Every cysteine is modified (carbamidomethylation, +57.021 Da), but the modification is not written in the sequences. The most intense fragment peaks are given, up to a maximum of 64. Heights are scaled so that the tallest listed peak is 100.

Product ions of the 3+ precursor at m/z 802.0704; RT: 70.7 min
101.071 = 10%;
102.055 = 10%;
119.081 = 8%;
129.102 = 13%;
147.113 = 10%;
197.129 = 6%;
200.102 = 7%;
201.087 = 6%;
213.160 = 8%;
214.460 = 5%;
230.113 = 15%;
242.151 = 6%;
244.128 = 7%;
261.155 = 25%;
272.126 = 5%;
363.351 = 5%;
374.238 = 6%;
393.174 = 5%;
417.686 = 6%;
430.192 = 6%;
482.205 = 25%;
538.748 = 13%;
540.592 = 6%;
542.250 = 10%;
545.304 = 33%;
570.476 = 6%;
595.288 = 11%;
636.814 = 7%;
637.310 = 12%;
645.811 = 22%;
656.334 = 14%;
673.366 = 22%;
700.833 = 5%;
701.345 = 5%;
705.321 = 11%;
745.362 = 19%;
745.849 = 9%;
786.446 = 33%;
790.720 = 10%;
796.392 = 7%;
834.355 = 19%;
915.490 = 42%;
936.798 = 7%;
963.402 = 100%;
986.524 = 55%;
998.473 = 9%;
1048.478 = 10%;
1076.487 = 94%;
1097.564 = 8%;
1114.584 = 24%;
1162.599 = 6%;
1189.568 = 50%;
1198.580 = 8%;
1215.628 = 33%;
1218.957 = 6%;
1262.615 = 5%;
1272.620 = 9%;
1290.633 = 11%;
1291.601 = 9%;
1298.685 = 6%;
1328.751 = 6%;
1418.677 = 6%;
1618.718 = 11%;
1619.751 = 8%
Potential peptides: {"[+42.0106]-ERDVYEELLTQAEIQGNINK": 0.99}
Species: Homo sapiens; Precursor neutral mass: 2403.189 Da
Assignments: 147.113 is y1, 261.155 is y2, 374.238 is y3, 545.304 is y5, 673.366 is y6, 786.446 is y7, 915.490 is y8, 986.524 is y9, 1114.584 is y10, 1215.628 is y11, 542.250 is b4, 705.321 is b5, 834.355 is b6, 417.686 is b6^2, 963.402 is b7, 482.205 is b7^2, 1076.487 is b8, 538.748 is b8^2, 1189.568 is b9, 595.288 is b9^2, 1290.633 is b10, 645.811 is b10^2, 1418.677 is b11, 745.362 is b12^2, 129.102 is y1-H2O, 244.128 is y2-NH3, 656.334 is y6-NH3, 1097.564 is y10-NH3, 1272.620 is b10-H2O, 636.814 is b10-H2O^2, 700.833 is b11-H2O^2, 796.392 is prec-NH3^3, 200.102 is int QA, 201.087 is int AE, 230.113 is int TQ, 242.151 is int IQ, 430.192 is int TQAE, 101.071 is immonium Q, 102.055 is immonium E

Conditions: The sample under study is from Homo sapiens. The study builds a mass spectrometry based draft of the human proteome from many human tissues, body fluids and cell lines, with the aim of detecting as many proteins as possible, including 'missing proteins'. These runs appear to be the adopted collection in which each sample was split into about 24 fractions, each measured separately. Proteins were subjected to digestion with trypsin. Ion dissociation was performed by HCD.